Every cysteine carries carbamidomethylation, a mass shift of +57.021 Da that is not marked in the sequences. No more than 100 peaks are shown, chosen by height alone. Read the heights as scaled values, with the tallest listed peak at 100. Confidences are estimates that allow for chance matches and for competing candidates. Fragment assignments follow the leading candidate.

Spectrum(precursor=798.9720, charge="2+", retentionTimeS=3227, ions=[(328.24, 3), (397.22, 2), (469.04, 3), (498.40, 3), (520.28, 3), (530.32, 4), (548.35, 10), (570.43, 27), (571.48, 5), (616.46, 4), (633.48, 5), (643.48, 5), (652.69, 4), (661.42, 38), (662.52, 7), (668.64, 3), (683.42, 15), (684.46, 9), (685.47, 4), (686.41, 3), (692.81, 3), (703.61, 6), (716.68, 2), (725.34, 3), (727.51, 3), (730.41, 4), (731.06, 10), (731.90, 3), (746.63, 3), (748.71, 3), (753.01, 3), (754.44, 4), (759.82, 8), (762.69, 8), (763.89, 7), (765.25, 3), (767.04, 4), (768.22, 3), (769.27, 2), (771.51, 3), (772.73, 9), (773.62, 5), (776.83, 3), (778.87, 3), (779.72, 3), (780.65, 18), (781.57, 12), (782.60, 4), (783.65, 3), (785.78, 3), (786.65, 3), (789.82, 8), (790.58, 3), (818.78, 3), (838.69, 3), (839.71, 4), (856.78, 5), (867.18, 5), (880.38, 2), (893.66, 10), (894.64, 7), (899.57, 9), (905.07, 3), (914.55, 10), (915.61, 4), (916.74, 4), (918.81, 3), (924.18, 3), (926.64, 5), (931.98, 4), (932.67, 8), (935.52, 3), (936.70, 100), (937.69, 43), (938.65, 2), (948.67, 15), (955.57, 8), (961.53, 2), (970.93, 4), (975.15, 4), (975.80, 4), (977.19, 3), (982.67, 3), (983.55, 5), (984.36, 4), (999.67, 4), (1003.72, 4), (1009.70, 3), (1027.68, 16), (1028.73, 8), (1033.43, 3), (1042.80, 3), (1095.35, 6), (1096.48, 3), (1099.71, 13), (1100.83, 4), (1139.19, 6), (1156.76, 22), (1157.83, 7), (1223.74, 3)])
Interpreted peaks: y5 570.43, y6 683.42, y9 936.70, y10 1099.71, y11 1156.76, b3 328.24, b5 498.40, b6 661.42, b9 914.55, b10 1027.68, b12 1223.74, b6-H2O 643.48, b10-H2O 1009.70, a6 633.48, prec-H2O++ 789.82, y5 iso1 571.48, b6 iso1 662.52, b9 iso1 915.61, y9 iso1 937.69, b10 iso1 1028.73, y10 iso1 1100.83, y11 iso1 1157.83
Call: VIDLGYPGVLPVLNK (0.99)
Modifications: none | Error: +0.5 ppm | Organism: Bacillus subtilis | Order not shown by the fragments: V1-D3, P7-V9, P11-V12, L13-K15

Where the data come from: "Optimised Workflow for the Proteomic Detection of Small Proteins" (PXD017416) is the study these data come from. The sample was obtained from Bacillus subtilis subsp. subtilis str. 168. Recorded for this sample: strain: 168 trp+; material: cells (intracellular proteins); extract: Lys-C digest; method: LTQ Orbitrap Elite, CID. Fragmentation was carried out by CID. Fragment tolerance: 0.5 m/z.